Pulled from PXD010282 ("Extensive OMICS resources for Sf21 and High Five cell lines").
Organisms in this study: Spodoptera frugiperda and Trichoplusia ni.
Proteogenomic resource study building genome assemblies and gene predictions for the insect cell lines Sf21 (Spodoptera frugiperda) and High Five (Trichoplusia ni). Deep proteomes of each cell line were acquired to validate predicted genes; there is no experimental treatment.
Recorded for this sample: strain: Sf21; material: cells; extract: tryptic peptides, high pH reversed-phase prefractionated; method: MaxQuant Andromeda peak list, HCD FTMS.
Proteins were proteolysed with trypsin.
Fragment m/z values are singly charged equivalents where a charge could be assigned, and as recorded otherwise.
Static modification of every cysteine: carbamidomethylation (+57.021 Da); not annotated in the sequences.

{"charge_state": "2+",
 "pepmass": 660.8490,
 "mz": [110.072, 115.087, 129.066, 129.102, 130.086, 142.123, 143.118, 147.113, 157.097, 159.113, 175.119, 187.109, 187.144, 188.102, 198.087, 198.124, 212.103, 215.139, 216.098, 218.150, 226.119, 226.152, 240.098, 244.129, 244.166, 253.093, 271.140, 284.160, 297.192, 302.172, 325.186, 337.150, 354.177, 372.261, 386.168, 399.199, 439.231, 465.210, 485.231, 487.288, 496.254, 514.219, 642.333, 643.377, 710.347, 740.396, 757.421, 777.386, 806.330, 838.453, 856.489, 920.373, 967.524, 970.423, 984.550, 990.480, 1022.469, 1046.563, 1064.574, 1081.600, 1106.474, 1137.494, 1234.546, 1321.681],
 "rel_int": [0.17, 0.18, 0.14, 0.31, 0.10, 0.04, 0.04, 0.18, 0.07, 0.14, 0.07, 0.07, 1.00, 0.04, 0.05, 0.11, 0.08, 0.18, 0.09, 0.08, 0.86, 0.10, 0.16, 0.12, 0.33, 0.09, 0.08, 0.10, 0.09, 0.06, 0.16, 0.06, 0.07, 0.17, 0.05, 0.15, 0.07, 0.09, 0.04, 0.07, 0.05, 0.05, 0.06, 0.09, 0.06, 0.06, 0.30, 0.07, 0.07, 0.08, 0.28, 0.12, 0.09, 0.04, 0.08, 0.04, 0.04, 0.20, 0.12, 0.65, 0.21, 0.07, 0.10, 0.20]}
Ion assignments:
129.102	y1-H2O
130.086	y1-NH3
147.113	y1
212.103	a2
240.098	b2
244.166	y2
271.140	internal VNG
325.186	internal PQV
337.150	b3
354.177	internal QPQ
372.261	y3
386.168	internal NGVD
399.199	internal QVNG
439.231	internal PQVN
465.210	b4
487.288	y4
496.254	internal PQVNG
643.377	y6
740.396	y7-NH3
757.421	y7
856.489	y8
967.524	y9-NH3
984.550	y9
1064.574	y10-NH3
1081.600	y10
Match: [Gln->pyro-Glu]-QQPQVNGVDKPK
P(correct): 99%
Competing matches: none close
Neutral mass: 1319.683 Da
Order not shown by the fragments: Q1-Q2, G7-V8